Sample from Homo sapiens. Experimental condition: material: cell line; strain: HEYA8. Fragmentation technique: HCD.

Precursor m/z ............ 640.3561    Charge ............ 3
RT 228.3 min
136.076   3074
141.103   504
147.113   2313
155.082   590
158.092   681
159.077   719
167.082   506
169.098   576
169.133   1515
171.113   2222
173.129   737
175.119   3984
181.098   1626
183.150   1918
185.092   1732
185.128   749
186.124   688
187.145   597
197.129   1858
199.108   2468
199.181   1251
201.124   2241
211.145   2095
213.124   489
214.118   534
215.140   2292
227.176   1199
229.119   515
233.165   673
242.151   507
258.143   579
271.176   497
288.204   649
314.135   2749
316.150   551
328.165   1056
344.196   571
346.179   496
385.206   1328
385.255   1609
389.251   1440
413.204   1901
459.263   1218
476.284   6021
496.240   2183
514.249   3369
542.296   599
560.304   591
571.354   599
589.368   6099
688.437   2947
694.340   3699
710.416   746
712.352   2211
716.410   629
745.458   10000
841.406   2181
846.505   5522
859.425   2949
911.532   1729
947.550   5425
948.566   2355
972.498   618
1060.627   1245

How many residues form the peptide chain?
The peptide is 18 residues long.

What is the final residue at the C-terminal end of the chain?
Arginine [R].

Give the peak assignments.
175.119 [y1] | 288.204 [y2] | 389.251 [y3] | 476.284 [y4] | 589.368 [y5] | 688.437 [y6] | 745.458 [y7] | 846.505 [y8] | 947.550 [y9] | 199.108 [b2] | 314.135 [b3] | 413.204 [b4] | 514.249 [b5] | 712.352 [b7] | 859.425 [b8] | 972.498 [b9] | 158.092 [y1-NH3] | 271.176 [y2-NH3] | 186.124 [y3-H2O^2] | 571.354 [y5-H2O] | 181.098 [b2-H2O] | 496.240 [b5-H2O] | 694.340 [b7-H2O] | 841.406 [b8-H2O] | 171.113 [a2] | 385.206 [a4] | 159.077 [int. TG] | 173.129 [int. VT-CO] | 187.145 [int. LT-CO] | 197.129 [int. LT-H2O] | 201.124 [int. VT] | 215.140 [int. LT] | 258.143 [int. TGV] | 316.150 [int. TDV] | 328.165 [int. PTF-H2O] | 346.179 [int. PTF] | 459.263 [int. PTFL]

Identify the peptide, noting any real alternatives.
* PTDVTPTFLTTGVLSTLR	high, 99%

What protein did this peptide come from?
GMP synthase [glutamine-hydrolyzing] (GMPS, P49915), residues 572 to 589.

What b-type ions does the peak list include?
b2, b3, b4, b5, b7, b8 and b9.

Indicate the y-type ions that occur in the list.
y1, y2, y3, y4, y5, y6, y7, y8 and y9.